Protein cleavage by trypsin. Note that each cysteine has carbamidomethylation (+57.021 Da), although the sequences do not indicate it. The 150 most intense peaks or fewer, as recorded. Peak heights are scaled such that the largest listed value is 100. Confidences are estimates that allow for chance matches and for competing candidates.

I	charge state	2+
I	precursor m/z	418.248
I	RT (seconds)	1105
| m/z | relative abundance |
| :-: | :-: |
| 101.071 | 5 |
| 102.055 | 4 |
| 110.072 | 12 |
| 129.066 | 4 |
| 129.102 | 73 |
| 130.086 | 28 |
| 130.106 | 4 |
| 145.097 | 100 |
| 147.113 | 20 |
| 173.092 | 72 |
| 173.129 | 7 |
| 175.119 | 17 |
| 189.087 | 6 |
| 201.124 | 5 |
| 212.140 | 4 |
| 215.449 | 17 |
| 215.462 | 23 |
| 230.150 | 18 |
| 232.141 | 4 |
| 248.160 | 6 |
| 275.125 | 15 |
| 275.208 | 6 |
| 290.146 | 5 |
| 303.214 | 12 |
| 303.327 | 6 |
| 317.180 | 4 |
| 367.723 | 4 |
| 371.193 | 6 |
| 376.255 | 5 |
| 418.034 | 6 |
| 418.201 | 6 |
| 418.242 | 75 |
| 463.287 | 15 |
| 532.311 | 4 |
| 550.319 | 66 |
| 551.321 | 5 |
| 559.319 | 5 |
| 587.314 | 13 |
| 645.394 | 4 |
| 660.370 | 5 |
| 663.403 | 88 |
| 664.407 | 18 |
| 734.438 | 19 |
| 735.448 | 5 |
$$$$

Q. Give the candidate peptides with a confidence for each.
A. {"TALSSTKK": "firm"}

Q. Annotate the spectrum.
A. 147.11 y1; 275.21 y2; 376.26 y3; 463.29 y4; 550.32 y5; 663.40 y6; 734.44 y7; 367.72 y7(2+); 173.09 b2; 129.10 y1-H2O; 130.09 y1-NH3; 532.31 y5-H2O; 645.39 y6-H2O; 145.10 a2; 173.13 int. LS-CO; 189.09 int. ST; 201.12 int. LS; 212.14 int. TK-H2O; 230.15 int. TK; 317.18 int. STK; 130.11 y1-H2O iso1; 551.32 y5 iso1; 664.41 y6 iso1; 735.45 y7 iso1

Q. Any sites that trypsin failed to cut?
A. The chain stayed uncut after K7, which makes 1.

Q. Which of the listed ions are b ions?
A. b2.